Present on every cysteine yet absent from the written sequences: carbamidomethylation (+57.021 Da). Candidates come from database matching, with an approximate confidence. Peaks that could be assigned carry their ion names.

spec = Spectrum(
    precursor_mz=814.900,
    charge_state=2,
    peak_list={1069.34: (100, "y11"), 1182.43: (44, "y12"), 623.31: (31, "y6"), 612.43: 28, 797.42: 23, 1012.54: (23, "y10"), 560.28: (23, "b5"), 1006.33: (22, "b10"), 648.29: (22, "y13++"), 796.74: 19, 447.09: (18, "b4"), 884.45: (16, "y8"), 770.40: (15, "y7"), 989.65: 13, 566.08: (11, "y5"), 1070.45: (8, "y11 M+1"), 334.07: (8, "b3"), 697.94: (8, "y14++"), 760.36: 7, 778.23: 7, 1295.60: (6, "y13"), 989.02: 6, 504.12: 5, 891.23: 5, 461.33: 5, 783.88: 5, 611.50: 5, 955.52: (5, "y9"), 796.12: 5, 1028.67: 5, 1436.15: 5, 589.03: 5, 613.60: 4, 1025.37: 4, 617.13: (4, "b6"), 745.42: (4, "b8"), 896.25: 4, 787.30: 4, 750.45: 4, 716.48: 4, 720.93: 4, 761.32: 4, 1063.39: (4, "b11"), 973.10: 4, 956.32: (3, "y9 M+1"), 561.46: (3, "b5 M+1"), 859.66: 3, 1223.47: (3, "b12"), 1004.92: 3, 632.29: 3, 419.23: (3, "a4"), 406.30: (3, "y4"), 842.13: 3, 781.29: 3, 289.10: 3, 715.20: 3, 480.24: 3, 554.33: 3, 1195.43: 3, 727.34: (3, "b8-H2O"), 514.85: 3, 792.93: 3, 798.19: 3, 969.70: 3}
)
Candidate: YAVIIGGANFGCGSSR - very high
Formula: C70H109N21O22S

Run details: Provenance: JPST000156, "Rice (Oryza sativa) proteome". Species sampled: Oryza sativa. Proteins were cut into peptides with trypsin. Run on LTQ Orbitrap. Fragments were measured at unit resolution, so match them within 0.5 m/z.